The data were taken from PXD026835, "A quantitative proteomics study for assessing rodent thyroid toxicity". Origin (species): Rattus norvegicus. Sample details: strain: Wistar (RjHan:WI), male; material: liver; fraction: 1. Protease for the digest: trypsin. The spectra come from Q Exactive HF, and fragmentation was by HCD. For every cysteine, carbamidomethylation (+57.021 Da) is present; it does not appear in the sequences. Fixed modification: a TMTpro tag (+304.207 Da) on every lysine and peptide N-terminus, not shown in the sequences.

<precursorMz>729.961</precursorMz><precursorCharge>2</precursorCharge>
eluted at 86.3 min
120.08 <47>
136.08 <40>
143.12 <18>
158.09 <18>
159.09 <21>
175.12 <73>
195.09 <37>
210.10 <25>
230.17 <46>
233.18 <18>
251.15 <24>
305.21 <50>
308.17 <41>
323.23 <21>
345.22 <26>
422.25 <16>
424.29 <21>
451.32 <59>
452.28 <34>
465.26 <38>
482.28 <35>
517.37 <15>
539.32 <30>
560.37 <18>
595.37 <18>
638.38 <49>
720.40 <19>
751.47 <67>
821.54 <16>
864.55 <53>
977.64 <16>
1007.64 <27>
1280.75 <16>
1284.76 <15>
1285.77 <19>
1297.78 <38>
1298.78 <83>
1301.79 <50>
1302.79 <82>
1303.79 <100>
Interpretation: FSVLLLHGIR [very strong]
Modified residues: only the fixed ones | Molecular formula: C63[13C]7H116N16[15N]2O15 | Backbone bonds with an ion: 8 of 9 | Neutral mass: 1457.907 Da | Order not shown by the fragments: G8-I9
Peak identities:
imm F: 120.08
y1-NH3+: 158.09
y1+: 175.12
whole tag: 305.21
internal LHG: 308.17
y3+: 345.22
a1+: 424.29
b1+: 452.28
y4-NH3+: 465.26
y4+: 482.28
b2+: 539.32
y5+: 595.37
b3+: 638.38
b4+: 751.47
y7+: 821.54
b5+: 864.55
b6+: 977.64
y9+: 1007.64